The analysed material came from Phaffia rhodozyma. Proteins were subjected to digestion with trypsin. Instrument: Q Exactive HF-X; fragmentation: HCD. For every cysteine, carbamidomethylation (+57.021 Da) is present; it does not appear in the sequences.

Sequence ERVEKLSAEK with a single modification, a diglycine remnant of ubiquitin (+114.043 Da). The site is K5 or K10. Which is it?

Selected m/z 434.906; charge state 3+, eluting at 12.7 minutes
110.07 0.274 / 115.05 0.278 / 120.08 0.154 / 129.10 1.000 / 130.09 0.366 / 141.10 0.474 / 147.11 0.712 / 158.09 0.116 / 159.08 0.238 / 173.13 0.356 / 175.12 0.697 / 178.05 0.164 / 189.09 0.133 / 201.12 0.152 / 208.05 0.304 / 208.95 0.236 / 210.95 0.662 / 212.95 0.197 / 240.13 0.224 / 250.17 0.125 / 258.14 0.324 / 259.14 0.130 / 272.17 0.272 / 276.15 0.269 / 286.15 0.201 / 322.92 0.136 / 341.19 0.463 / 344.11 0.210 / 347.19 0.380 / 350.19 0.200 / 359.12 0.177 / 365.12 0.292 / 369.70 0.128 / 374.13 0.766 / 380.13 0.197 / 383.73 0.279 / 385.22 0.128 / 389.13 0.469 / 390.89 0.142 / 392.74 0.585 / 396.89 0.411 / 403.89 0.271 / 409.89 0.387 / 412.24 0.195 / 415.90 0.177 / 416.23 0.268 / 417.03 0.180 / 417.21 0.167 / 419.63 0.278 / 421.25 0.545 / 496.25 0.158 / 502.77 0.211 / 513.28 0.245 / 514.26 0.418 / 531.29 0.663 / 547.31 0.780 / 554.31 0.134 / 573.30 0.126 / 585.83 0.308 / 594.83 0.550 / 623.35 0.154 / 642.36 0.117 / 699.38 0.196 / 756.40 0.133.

The site is K5, that is, ERVEK(gg)LSAEK. Agreement with y1 at 147.11, y3 at 347.19 and y5 at 547.31 is found for K5 but not for K10.

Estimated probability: 0.99
Ion assignments:
y1-18	129.10
y5	547.31
y1	147.11
b4	514.26
y3	347.19
y1-17	130.09
y2-18	258.14
y2	276.15
b2	286.15
b4-18	496.25
b5	756.40
b3	385.22
b5-18^2	369.70